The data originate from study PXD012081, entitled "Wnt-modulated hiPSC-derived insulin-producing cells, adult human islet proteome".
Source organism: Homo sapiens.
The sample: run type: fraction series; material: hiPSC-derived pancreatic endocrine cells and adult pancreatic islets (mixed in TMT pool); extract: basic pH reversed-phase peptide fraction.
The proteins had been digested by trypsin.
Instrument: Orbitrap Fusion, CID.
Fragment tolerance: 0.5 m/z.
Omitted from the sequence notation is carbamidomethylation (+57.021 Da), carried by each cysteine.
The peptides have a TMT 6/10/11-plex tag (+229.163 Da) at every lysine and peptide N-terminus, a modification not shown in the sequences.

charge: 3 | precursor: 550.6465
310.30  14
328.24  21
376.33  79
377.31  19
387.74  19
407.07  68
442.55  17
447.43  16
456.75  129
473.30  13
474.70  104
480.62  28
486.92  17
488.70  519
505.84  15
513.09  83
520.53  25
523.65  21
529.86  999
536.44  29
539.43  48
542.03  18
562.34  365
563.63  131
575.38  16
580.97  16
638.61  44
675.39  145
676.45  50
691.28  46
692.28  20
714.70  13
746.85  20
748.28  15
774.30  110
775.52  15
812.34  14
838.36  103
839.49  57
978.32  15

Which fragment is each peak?
y(1) = 376.33; y(2) = 562.34; y(3) = 675.39; y(6)++ = 529.86; b(4) = 691.28; b(5) = 838.36; b(6)++ = 488.70; y(3) 13C = 676.45; b(4) 13C = 692.28; b(5) 13C = 839.49

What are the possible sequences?
M[Oxidation]NTVFHIWK, probability 99%

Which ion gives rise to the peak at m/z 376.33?
m/z 376.33 is y(1): the last residue (K), charge 1+.

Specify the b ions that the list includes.
b4, b5 and b6.